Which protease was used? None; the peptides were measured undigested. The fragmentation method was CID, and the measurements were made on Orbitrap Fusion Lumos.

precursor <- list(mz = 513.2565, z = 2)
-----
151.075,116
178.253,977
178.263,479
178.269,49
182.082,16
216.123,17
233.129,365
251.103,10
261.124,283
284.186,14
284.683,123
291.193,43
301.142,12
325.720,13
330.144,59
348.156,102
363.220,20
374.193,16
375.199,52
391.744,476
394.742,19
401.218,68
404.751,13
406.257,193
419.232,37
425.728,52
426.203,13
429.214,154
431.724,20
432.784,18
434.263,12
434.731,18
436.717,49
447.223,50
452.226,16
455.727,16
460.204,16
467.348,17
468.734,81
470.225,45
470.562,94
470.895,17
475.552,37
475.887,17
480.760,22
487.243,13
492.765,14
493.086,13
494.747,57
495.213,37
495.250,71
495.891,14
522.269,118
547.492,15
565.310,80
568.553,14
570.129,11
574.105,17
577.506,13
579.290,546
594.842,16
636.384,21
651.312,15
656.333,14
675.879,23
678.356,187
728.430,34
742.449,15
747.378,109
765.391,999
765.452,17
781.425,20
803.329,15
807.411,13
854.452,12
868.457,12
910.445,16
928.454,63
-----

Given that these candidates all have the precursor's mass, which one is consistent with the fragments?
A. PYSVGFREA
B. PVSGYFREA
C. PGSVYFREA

PYSVGFREA (A). A count of matched b and y ions gives 12 for A, 6 for B and 6 for C.

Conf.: 99%
Ions assigned: {"a_2": 233.129, "int YS": 251.103, "b_2": 261.124, "b_3-H2O": 330.144, "b_3": 348.156, "y_7-H2O 2+": 374.193, "y_3": 375.199, "a_4": 419.232, "b_4-H2O": 429.214, "b_4": 447.223, "y_8-H2O 2+": 455.727, "b_8 2+": 468.734, "y_4": 522.269, "y_5": 579.290, "b_6": 651.312, "y_6": 678.356, "y_7-H2O": 747.378, "y_7": 765.391, "b_7": 807.411, "y_8-H2O": 910.445, "y_8": 928.454}